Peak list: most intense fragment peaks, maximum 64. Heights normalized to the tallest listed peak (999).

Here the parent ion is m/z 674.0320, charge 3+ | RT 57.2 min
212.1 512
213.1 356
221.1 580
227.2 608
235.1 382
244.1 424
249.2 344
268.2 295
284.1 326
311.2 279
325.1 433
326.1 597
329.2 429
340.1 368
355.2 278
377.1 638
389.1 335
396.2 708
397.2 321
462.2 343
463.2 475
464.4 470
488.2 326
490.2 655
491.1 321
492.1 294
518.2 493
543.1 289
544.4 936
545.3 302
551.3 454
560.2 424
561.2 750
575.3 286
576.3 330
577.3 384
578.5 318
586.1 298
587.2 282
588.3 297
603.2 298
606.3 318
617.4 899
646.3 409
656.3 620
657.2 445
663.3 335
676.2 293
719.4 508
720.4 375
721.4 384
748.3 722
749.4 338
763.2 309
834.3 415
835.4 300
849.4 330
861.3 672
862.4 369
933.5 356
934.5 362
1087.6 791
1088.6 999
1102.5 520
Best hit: TFQIITTQPELMVETIR
Confidence: 99%
PTMs: none | Elemental formula: C90H150N22O28S | Calculated mass: 2019.0711 Da | Precursor error: +1.5 ppm | Explained intensity: 30% | Bonds covered: 9 of 16 | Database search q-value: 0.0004 | Source protein: UPF0750 membrane protein YdeO (ydeO, P96672) | Neutral mass: 2019.074 Da
Peaks accounted for:
- y9^2+, 544.4
- y5, 617.4
- y9, 1087.6
- y6, 748.3
- y7, 861.3
- b4, 490.2
- b3, 377.1
- a2, 221.1
- y4, 518.2
- y7 isotope, 862.4
- b8, 933.5
- y6 isotope, 749.4
- y3, 389.1
- b5, 603.2
- a5, 575.3

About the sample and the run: The sample was sourced from Bacillus subtilis subsp. subtilis NCIB 3610 = ATCC 6051 = DSM 10. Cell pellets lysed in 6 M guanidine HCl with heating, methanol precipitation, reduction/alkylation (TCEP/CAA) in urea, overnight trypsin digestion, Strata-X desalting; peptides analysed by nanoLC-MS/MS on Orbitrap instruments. Sample details: strain: NCIB 3610; material: pellicle biofilm cells; time: 28 h. Digestion of the proteins employed trypsin. Precursor fragmentation: HCD. Fragment tolerance: 0.5 m/z.